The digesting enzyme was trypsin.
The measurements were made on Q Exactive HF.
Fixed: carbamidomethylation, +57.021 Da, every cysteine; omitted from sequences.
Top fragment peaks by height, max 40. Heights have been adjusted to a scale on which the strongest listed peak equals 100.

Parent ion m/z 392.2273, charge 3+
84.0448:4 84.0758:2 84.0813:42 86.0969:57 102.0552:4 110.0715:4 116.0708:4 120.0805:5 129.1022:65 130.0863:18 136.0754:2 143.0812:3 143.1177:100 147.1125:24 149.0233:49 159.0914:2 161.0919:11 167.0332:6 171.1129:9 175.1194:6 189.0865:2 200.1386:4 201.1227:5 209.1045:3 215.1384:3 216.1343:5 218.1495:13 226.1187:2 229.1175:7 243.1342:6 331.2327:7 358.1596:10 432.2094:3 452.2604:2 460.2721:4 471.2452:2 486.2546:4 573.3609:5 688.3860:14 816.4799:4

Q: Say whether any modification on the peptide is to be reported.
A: Negative.

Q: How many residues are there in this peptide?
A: It contains 11 residues.

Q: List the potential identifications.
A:
1) GITSKDLELAK | very strong, 99%

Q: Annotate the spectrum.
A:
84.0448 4 Imm-E-H2O
84.0758 2 ?
84.0813 42 Imm-K-NH3
86.0969 57 Imm-L/I
102.0552 4 Imm-E
110.0715 4 ?
116.0708 4 ?
120.0805 5 ?
129.1022 65 y1-H2O
130.0863 18 y1-NH3
136.0754 2 ?
143.0812 3 ?
143.1177 100 a2
147.1125 24 y1
149.0233 49 ?
159.0914 2 ?
161.0919 11 int TS-CO
167.0332 6 ?
171.1129 9 b2
175.1194 6 ?
189.0865 2 int TS
200.1386 4 y2-H2O
201.1227 5 y2-NH3
209.1045 3 ?
215.1384 3 int IT
216.1343 5 int SK
218.1495 13 y2
226.1187 2 ?
229.1175 7 int DL
243.1342 6 int LE
331.2327 7 y3
358.1596 10 int DLE
432.2094 3 int TSKD
452.2604 2 y8(2+)
460.2721 4 y4
471.2452 2 int DLEL
486.2546 4 int KDLE
573.3609 5 y5
688.3860 14 y6
816.4799 4 y7

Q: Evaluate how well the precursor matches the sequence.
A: The m/z should be 392.2274 in theory, so the error is -0.4 ppm.

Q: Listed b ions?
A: b2.

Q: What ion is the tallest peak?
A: The ion a2 accounts for m/z 143.1177: the first 2 residues (GI), charge 1+, minus CO.